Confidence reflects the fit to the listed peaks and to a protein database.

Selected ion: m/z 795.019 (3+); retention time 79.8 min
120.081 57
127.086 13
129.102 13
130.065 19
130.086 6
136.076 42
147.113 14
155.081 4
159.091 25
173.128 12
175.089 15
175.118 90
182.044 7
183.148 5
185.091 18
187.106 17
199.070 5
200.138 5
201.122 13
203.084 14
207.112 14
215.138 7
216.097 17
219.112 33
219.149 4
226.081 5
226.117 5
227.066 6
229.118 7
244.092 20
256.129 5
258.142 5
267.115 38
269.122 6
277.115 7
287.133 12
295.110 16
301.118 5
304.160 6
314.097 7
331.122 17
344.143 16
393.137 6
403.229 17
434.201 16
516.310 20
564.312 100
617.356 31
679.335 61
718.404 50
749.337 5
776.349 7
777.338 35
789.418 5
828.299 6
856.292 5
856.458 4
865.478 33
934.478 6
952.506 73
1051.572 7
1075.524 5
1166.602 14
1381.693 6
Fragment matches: 175.118 is y_1, 304.160 is y_2, 403.229 is y_3, 516.310 is y_4, 617.356 is y_5, 718.404 is y_6, 865.478 is y_7, 952.506 is y_8, 1051.572 is y_9, 1166.602 is y_10, 1381.693 is y_12, 295.110 is b_2, 287.133 is y_2-NH3, 856.292 is b_6-NH3, 267.115 is a_2, 187.106 is int(VS), 201.122 is int(VE-CO), 215.138 is int(TL), 216.097 is int(SQ), 229.118 is int(VE), 244.092 is int(QD), 331.122 is int(SQD), 393.137 is int(YDN), 120.081 is immonium F, 136.076 is immonium Y, 159.091 is immonium W
Suggested sequence: YMYDNWESQDVSFTTLVER
Confidence in the match: 99%
Modifications: none
Molecular formula: C106H151N25O36S
Monoisotopic mass: 2382.0474 Da
Intensity explained: 56%
Protein: Glutamine--fructose-6-phosphate aminotransferase [isomerizing] 1 (Gfpt1, P47856)
Taxon: Mus musculus
Residues the ladder does not order: Y1-M2, Y3-E7, S8-Q9

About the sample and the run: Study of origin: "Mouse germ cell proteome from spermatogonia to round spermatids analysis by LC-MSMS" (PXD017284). The sample analysed here came from Mus musculus. For digestion, trypsin was used. Instrument: Q Exactive HF, HCD.